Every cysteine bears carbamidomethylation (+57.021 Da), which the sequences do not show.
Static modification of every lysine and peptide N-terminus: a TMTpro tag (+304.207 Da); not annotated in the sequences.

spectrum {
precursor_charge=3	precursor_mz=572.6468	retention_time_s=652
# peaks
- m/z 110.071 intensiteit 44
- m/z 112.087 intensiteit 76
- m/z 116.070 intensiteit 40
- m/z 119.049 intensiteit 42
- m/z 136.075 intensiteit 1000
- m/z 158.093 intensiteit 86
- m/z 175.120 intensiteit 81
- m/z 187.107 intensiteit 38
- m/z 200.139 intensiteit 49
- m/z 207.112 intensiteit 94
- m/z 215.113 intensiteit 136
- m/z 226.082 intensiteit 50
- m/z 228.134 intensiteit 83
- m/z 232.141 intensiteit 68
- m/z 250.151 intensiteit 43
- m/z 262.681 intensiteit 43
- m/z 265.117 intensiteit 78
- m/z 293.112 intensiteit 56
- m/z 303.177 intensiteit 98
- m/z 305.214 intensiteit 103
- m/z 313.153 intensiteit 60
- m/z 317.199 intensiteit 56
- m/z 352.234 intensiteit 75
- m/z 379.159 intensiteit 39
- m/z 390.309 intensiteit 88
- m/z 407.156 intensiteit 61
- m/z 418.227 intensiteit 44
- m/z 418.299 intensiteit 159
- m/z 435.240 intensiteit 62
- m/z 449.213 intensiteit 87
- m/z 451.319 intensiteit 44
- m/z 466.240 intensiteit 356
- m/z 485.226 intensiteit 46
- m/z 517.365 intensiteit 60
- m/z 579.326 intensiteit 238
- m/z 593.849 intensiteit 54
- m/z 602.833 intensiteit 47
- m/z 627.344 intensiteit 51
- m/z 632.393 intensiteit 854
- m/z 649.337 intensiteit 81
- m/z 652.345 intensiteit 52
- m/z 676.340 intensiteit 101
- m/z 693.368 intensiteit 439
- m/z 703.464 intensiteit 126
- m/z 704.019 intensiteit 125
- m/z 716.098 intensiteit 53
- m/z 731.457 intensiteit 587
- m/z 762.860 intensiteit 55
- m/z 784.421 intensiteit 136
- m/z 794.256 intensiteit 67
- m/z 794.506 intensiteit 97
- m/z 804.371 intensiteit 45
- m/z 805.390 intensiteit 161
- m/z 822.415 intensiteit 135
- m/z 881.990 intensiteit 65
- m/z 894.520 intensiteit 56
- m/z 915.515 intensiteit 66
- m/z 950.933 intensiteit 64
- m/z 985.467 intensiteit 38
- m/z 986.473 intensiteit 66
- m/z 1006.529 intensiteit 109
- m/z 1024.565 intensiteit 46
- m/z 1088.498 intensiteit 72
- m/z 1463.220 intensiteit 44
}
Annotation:
ion	m/z
y1	175.120
y2	232.141
y3	303.177
y4	466.240
y5	579.326
y6	693.368
y7	822.415
y8	985.467
b1	418.299
b2	517.365
b3	632.393
b4	731.457
b5	894.520
y1-17	158.093
y2-17	215.113
y4-17	449.213
y6-17	676.340
y7-17	805.390
a1	390.309
a4	703.464
int. NL-28	200.139
int. NL	228.134
int. YE-28	265.117
int. YE	293.112
int. YEN	407.156
imm R-17	112.087
imm Y	136.075
cleaved tag	305.214
ID: IVDVYENLYAGR (high, 99%)
Elemental formula: C72[13C]7H123N17[15N]2O23
Theoretical neutral mass: 1714.9215 Da
Precursor mass error: -1.7 ppm
Intensity explained: 71%
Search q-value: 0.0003
Protein: MAP kinase-activated protein kinase 2 (MAPKAPK2, P49137)
Species: Homo sapiens
Order taken from the database: none

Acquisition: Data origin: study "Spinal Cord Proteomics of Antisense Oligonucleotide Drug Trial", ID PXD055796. Species of origin: Homo sapiens. Conditions of this sample: run type: fraction series; material: spinal cord tissue; extract: high-pH reversed-phase peptide fraction; fraction: 87. Proteolytic enzyme: trypsin. Acquired on Orbitrap Astral with HCD.